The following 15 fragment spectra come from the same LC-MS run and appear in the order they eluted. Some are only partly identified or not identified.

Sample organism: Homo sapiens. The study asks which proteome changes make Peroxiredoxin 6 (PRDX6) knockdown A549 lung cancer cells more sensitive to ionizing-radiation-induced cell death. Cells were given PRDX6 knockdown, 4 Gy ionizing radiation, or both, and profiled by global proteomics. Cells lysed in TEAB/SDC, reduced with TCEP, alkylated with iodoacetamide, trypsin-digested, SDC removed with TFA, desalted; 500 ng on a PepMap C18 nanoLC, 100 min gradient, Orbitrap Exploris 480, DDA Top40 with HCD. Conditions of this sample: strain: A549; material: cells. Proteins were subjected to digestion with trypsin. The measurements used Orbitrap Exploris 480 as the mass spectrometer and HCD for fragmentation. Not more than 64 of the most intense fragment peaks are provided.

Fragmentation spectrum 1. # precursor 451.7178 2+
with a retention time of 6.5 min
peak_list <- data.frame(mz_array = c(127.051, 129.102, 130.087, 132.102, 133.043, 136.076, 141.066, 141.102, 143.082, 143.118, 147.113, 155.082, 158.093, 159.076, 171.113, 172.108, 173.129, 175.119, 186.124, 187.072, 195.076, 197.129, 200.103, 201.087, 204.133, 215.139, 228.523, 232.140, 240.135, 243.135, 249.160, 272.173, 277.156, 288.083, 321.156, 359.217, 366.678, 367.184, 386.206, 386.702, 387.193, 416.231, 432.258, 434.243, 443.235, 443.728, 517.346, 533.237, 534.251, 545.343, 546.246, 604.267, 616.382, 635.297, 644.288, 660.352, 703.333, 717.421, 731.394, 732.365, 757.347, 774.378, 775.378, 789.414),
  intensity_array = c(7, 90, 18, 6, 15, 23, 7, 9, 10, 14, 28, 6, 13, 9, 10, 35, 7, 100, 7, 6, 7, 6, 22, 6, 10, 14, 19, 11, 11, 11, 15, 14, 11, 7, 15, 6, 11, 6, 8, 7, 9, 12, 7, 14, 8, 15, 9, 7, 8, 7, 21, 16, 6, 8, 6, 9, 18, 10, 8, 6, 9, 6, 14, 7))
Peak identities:
175.119: y1 +R
232.140: y2 +G
533.237: y5 +GED
604.267: y6 +A
703.333: y7 +V
774.378: y8 +A
200.103: b2 +(cam)-AA
158.093: y1-NH3
757.347: y8-NH3
172.108: a2
ID: (cam)-AAVAGEDGR (fairly confident, 85%)
Formula: C35H59N13O15
Calculated mass: 901.4254 Da
Precursor error: -4.8 ppm
Bonds covered: 6 of 8

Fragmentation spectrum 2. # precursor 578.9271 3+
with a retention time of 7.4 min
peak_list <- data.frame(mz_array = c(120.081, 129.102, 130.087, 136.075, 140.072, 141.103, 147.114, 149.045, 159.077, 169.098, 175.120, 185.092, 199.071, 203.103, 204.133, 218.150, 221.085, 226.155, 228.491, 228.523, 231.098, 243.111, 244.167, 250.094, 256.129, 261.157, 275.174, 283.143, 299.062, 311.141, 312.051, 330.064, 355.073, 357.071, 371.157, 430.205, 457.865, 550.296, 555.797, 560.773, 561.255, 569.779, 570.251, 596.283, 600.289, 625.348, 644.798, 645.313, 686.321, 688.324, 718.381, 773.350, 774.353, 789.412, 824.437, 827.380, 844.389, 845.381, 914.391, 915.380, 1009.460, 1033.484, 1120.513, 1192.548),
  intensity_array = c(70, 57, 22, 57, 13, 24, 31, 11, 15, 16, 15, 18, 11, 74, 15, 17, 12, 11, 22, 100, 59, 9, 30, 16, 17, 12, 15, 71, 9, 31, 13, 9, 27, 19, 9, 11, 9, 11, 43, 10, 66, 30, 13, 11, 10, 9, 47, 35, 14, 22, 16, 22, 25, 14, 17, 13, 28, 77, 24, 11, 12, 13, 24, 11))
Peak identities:
147.114: y1 +K
218.150: y2 +A
718.381: y6
789.412: y7 +A
1033.484: y9 +DE
1120.513: y10 +S
596.283: y11^2 +A
644.798: y12^2 +P
688.324: y13^2 +S
231.098: b2 +TE
129.102: y1-H2O
130.087: y1-NH3
203.103: a2
256.129: internal SPA
371.157: internal PASD
ID: TEESPASDEAGEK(cam)EAK (tentative, 40%); alternatively TEESPASDEAGE(cam)KEAK (doubtful, 15%); alternatively TEESPASDEAGEKE(cam)AK (doubtful, 15%)
The fragments leave the site open.

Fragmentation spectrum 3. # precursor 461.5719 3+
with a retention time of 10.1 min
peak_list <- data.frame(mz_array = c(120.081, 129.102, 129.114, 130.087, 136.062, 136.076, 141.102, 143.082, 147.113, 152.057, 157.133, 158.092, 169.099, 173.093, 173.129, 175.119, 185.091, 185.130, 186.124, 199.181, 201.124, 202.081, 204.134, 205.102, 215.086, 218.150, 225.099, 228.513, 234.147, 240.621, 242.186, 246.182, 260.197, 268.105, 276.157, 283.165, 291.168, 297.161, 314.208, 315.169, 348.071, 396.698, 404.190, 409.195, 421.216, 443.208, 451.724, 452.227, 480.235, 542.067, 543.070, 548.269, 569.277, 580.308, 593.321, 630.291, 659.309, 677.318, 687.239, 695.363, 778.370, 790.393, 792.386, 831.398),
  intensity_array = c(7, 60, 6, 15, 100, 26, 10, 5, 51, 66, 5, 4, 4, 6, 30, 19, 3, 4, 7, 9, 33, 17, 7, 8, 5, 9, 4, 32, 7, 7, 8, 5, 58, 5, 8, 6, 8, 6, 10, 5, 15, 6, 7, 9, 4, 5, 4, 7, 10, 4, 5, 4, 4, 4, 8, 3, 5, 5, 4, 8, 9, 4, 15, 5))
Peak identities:
147.113: y1 +K
234.147: y2 +S
548.269: y4 +E(cam)Q
677.318: y5 +E
790.393: y6 +L
409.195: b3 +RDH
205.102: b3^2
480.235: b4 +A
240.621: b4^2
593.321: b5 +L
297.161: b5^2
129.102: y1-H2O
130.087: y1-NH3
173.093: y3-NH3^2
659.309: y5-H2O
129.114: a1
ID: RDHALLEE(cam)QSK (leaning, 70%)

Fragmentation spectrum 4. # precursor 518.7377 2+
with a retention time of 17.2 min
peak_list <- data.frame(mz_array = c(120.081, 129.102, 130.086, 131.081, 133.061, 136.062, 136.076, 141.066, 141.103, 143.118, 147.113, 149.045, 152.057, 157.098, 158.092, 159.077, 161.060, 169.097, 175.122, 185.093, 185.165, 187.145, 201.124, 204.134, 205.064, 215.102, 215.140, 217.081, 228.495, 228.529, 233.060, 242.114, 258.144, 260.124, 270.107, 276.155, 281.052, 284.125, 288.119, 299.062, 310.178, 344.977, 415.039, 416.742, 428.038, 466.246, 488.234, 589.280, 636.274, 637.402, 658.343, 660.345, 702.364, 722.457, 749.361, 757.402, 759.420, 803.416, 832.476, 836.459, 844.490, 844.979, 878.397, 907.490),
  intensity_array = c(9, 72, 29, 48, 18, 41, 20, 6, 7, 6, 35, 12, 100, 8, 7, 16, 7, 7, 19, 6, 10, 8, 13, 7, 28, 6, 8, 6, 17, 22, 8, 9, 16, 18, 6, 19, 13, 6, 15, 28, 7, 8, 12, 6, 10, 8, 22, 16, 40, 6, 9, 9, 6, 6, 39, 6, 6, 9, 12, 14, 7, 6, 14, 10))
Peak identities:
175.122: y1 +R
636.274: y5
749.361: y6 +I
878.397: y7 +E
159.077: b1 +(cam)-T
288.119: b2 +E
488.234: b4 +IS
158.092: y1-NH3
270.107: b2-H2O
131.081: a1
260.124: a2
ID: (cam)-TEISEMNR (fairly confident, 85%)
Formula: C40H69N13O17S
Calculated mass: 1035.4655 Da
Precursor error: -4.5 ppm
Bonds covered: 5 of 7

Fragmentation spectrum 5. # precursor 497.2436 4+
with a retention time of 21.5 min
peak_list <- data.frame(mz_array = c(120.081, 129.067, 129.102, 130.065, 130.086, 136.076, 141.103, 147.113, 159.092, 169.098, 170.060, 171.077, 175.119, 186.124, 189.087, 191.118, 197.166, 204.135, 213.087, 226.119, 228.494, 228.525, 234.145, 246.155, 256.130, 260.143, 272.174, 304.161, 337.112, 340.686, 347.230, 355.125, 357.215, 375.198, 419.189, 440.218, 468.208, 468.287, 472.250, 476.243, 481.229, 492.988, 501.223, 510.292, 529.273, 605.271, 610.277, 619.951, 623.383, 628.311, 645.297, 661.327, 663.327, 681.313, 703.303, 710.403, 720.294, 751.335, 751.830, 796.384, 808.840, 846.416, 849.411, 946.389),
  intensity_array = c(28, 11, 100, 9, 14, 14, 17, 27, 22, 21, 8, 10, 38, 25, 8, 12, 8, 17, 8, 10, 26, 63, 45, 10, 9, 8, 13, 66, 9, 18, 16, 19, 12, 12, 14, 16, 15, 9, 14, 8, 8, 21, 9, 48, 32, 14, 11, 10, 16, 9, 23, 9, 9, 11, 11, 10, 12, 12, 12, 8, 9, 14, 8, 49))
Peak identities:
175.119: y1 +R
304.161: y2 +E
419.189: y3 +D
605.271: y4 +W
720.294: y5 +D
946.389: y7 +PE
645.297: y10^2 +ASK(cam)
751.335: y12^2 +PD
501.223: y12^3
808.840: y13^2 +D
619.951: y15^3 +IK
468.287: b4-NH3
340.686: b6-NH3^2
492.988: parent-NH3^4
357.215: internal IKD
159.092: imm. W
751.830: y12^2 iso1
ID: KIKDPDASK(cam)PEDWDER (leaning, 65%)

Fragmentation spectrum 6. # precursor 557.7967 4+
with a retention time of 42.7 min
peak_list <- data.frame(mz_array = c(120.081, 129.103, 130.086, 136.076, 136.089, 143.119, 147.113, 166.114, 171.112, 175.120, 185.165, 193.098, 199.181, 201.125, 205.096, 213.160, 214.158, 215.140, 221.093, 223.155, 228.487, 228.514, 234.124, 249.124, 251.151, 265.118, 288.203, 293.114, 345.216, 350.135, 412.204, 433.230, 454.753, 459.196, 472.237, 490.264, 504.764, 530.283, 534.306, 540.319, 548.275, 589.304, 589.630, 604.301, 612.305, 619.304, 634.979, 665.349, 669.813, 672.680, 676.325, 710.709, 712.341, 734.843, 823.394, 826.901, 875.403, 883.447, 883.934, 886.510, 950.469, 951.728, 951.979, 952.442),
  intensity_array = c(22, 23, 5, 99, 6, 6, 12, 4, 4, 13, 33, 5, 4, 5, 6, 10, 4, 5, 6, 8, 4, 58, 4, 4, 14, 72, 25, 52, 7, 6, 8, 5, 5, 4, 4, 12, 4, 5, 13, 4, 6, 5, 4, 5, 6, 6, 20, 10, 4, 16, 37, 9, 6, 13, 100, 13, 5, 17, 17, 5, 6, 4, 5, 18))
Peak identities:
175.120: y1 +R
166.114: y2^2 +R
589.304: y4 +EE
433.230: y6^2 +YL
548.275: y8^2 +TE
612.305: y9^2 +Q
669.813: y10^2 +D
826.901: y12^2 +K(cam)E
883.447: y13^2 +L
951.979: y14^2 +H
634.979: y14^3
672.680: y15^3 +L
213.160: b2 +VI
185.165: a2
136.076: imm. Y
ID: VILHLK(cam)EDQTEYLEERR (tentative, 50%); alternatively VILHLKE(cam)DQTEYLEERR (doubtful, 20%)
The fragments leave the site open.

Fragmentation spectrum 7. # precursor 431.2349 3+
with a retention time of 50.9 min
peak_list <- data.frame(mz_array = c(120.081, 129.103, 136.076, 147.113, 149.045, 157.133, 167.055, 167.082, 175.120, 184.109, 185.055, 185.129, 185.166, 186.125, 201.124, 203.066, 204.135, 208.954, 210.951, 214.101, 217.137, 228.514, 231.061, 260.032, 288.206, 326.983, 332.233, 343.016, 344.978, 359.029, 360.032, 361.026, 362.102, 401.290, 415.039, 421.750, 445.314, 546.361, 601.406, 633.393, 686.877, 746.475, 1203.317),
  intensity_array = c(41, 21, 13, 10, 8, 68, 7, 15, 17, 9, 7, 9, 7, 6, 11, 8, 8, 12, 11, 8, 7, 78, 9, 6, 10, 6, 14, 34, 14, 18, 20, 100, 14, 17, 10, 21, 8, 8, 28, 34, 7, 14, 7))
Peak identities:
147.113: y1 +K
332.233: y2 +K(cam)
445.314: y3 +L
546.361: y4 +T
633.393: y5 +S
746.475: y6 +I
185.129: b2 +AL
129.103: y1-H2O
157.133: a2
362.102: internal DDM
ID: ALDDMISTLK(cam)K (leaning, 70%)

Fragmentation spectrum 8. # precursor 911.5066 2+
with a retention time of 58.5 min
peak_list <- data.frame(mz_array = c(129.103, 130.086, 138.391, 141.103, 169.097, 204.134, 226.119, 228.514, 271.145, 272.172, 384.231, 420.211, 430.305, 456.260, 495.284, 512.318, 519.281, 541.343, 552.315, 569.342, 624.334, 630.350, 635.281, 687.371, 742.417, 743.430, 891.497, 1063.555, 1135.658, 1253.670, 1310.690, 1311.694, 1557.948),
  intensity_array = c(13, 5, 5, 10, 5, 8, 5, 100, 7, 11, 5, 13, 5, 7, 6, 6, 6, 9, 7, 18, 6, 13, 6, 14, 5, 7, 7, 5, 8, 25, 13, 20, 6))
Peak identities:
420.211: y3 +SE(cam)K
519.281: y4 +V
687.371: y6 +PA
1310.690: y13
512.318: b5
1135.658: b12
129.103: y1-H2O
130.086: y1-NH3
169.097: b2-NH3
1311.694: y13 iso1
ID: KGVNLPGAAVDLPAVSE(cam)K (doubtful, 10%); alternatively K(cam)GVNLPGAAVDLPAVSEK (doubtful, 10%); alternatively KGVNLPGAAVDLPAVSEK(cam) (doubtful, 5%); alternatively (cam)-KGVNLPGAAVDLPAVSEK (doubtful, 5%)
The fragments leave the site open.

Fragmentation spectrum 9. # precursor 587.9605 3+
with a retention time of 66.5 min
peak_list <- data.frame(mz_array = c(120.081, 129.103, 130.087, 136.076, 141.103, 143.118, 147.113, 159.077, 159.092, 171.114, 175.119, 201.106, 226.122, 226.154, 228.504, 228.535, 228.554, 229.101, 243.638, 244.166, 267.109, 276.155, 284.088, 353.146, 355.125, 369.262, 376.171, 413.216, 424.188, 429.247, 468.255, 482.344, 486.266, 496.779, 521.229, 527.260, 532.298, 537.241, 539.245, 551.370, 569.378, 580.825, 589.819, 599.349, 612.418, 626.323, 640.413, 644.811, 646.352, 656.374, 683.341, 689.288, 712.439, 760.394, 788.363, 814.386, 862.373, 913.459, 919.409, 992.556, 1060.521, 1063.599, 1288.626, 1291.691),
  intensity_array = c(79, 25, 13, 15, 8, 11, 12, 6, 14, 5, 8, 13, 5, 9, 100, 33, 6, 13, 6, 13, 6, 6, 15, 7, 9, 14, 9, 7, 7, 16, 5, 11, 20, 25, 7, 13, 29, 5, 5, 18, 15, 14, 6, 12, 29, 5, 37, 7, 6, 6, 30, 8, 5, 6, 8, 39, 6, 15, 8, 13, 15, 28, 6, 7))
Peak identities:
147.113: y1 +K
429.247: y5
599.349: y7 +GL
712.439: y8 +I
689.288: b5
788.363: b6 +V
919.409: b7 +M
129.103: y1-H2O
130.087: y1-NH3
226.122: b2-H2O
376.171: a3
ID: KDC(cam)E(cam)VVMMIGLPGAGK (doubtful, 15%); alternatively KD(cam)C(cam)EVVMMIGLPGAGK (doubtful, 10%); alternatively K(cam)DC(cam)EVVMMIGLPGAGK (doubtful, 10%)
The fragments leave the site open.

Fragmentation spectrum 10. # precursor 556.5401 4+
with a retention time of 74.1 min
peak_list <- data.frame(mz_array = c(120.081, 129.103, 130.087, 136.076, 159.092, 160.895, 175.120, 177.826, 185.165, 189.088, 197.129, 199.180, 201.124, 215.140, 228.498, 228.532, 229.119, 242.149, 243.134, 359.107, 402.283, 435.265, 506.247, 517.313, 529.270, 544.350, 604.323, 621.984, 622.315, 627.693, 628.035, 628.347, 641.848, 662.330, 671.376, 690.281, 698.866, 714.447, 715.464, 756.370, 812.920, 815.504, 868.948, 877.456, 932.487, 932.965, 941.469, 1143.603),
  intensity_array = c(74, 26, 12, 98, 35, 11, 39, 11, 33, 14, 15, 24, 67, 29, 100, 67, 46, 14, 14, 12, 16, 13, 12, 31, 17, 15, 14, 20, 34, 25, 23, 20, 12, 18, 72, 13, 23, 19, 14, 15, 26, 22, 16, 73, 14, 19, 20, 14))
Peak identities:
175.120: y1 +R
402.283: y3 +KV
517.313: y4 +D
698.866: y11^2
756.370: y12^2 +N(deam)
812.920: y13^2 +L
877.456: y14^2 +E
941.469: y15^2 +Q
229.119: b2 +VE
868.948: y14-NH3^2
932.487: y15-H2O^2
932.965: y15-NH3^2
201.124: a2
215.140: internal EL-CO
242.149: internal LQ
243.134: internal EL
120.081: imm. F
136.076: imm. Y
ID: VELQELN(deam)DRFANYIDKVR (leaning, 65%); alternatively VELQELNDRFAN(deam)YIDKVR (doubtful, 20%)
The fragments leave the site open.

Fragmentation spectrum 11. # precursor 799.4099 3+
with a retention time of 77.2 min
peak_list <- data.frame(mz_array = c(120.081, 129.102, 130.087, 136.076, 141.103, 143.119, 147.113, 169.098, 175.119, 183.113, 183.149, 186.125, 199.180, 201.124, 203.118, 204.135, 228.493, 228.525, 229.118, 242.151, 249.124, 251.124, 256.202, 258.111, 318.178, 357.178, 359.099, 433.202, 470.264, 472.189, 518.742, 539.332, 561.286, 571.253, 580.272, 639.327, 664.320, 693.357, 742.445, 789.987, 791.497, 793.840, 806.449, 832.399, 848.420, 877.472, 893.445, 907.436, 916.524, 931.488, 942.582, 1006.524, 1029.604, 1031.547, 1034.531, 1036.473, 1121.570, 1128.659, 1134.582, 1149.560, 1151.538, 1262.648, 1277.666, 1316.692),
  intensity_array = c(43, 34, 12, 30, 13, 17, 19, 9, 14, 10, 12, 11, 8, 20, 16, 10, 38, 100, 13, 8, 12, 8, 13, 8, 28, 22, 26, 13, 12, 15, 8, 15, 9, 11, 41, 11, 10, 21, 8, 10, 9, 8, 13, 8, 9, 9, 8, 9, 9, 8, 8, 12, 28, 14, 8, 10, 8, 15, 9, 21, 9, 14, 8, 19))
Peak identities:
204.135: y1 +K(cam)
318.178: y2 +N
433.202: y3 +D
580.272: y4 +F
693.357: y5 +I
806.449: y6 +L
877.472: y7 +A
1006.524: y8 +E
1134.582: y9 +Q
229.118: b2 +ID
357.178: b3 +Q
470.264: b4 +L
1036.473: b9
518.742: b9^2
1149.560: b10 +L
1262.648: b11 +I
186.125: y1-H2O
201.124: a2
120.081: imm. F
ID: IDQLEGDHQLIQEALIFDNK(cam) (doubtful, 35%); alternatively IDQLEGDHQLIQEALIFD(cam)NK (doubtful, 15%)
The fragments leave the site open.

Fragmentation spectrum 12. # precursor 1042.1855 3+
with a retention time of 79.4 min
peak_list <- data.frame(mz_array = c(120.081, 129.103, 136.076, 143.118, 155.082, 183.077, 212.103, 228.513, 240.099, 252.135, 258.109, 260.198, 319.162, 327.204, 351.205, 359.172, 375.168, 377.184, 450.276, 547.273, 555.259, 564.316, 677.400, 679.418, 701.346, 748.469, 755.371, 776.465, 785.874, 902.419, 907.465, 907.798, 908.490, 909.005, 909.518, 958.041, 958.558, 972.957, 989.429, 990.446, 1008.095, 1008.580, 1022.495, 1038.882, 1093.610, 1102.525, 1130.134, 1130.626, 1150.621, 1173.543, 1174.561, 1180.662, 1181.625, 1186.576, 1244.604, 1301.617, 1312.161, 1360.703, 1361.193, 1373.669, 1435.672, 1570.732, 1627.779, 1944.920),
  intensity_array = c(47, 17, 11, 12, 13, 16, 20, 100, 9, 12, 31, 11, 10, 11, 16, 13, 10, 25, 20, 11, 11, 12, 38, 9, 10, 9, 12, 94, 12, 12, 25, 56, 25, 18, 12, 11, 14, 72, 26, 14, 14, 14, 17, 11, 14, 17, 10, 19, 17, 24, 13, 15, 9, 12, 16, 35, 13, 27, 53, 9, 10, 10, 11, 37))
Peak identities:
319.162: y2 +D(cam)K
547.273: y4 +DI
902.419: y7 +SHM
989.429: y8 +S
1102.525: y9 +I
1173.543: y10 +A
1244.604: y11 +A
1301.617: y12 +G
1570.732: y15 +PTA
785.874: y15^2
1627.779: y16 +G
1944.920: y19 +PGY
972.957: y19^2
1022.495: y20^2 +V
1312.161: y26^2
1360.703: y27^2 +P
258.109: b3 +EAG
755.371: b8
129.103: y1-H2O
183.077: b2-H2O
240.099: b3-H2O
252.135: internal PPG
327.204: internal VNI
351.205: internal PPGV
375.168: internal PGYG
564.316: internal PPGVVN
120.081: imm. F
136.076: imm. Y
1361.193: y27^2 iso1
ID: EAGFPPGVVNIVPGYGPTAGAAISSHMDID(cam)K (leaning, 65%)

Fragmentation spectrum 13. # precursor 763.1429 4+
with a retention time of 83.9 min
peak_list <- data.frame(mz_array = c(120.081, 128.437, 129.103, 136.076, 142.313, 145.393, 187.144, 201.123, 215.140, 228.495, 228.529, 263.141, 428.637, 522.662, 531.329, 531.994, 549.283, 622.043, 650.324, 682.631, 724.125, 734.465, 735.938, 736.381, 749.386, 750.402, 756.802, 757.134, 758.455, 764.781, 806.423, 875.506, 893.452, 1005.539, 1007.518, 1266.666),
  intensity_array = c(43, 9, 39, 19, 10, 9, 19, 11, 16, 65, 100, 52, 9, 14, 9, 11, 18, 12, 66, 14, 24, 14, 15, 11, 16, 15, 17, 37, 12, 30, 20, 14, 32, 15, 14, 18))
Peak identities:
549.283: y4
650.324: y5 +T
806.423: y7 +GV
893.452: y8 +S
215.140: b2 +TL
187.144: a2
136.076: imm. Y
ID: TLKLPTPTYGDLN(deam)HLVSATMSGVTTC(cam)LR isolated at M+2 (tentative, 50%); alternatively TLKLPTPTYGDLNHLVSATMSGVTTC(cam)LR isolated at M+3 (doubtful, 10%)
The 1 Da shift has two readings: isotope or deamidation.

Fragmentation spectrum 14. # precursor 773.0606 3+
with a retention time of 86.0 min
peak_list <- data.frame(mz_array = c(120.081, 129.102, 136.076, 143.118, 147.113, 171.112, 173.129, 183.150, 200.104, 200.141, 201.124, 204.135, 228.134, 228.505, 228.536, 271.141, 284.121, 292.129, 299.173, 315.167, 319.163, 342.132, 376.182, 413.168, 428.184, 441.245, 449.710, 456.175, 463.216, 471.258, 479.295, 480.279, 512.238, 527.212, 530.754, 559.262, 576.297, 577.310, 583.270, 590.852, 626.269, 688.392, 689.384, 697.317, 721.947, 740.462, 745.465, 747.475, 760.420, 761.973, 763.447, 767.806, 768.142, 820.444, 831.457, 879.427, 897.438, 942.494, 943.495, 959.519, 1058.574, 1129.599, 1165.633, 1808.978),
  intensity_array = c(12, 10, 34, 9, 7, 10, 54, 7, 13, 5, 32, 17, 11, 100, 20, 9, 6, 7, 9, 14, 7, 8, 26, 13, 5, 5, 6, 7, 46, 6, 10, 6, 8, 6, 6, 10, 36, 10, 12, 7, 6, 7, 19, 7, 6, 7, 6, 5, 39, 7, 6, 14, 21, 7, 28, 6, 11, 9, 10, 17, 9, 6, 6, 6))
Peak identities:
147.113: y1 +K
319.163: y2 +D(cam)
376.182: y3 +G
463.216: y4 +S
576.297: y5 +L
689.384: y6 +I
760.420: y7 +A
831.457: y8 +A
959.519: y9 +Q
1058.574: y10 +V
201.124: b2 +SI
315.167: b3 +N
897.438: b9
129.102: y1-H2O
942.494: y9-NH3
471.258: y9-H2O^2
879.427: b9-H2O
173.129: a2
143.118: internal AV-CO
171.112: internal AV
200.104: internal QA
200.141: internal IN-CO
228.134: internal IN
271.141: internal QAA
292.129: internal AYG
299.173: internal AVQ
342.132: internal PDE
413.168: internal PDEA
456.175: internal NPDE
512.238: internal PDEAV
583.270: internal PDEAVA
136.076: imm. Y
943.495: y9-NH3 iso1
ID: SINPDEAVAYGAAVQAAILSGD(cam)K (leaning, 65%); alternatively SINPDEAVAYGAAVQAAILSGDK(cam) (doubtful, 10%)
The fragments leave the site open.

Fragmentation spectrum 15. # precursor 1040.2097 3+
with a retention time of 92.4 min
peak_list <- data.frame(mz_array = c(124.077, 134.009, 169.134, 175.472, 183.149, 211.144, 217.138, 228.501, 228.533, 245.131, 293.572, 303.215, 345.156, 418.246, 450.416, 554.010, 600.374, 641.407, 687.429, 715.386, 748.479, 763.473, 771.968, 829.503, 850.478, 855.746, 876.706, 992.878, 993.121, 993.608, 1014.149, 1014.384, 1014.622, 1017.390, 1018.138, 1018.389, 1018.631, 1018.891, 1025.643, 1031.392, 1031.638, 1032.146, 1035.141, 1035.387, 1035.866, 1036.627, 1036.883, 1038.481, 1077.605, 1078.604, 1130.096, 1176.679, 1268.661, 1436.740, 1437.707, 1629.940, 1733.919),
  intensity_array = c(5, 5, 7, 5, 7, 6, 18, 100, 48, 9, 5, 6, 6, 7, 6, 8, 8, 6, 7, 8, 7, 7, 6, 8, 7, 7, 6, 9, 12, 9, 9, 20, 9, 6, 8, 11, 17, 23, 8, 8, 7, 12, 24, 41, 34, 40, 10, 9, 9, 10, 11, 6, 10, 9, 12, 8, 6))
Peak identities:
303.215: y2 +RK
418.246: y3 +N(deam)
850.478: y7
1077.605: y10 +GGI
1176.679: y11 +V
1130.096: y20^2
245.131: b2 +LM
217.138: a2
1078.604: y10 iso1
ID: LMEPIYLVEIQC(cam)PEQVVGGIYGVLN(deam)RK (fairly confident, 85%)
Formula: C141H228N34O41S2
Calculated mass: 3117.6243 Da
Precursor error: -5.4 ppm
Bonds covered: 7 of 26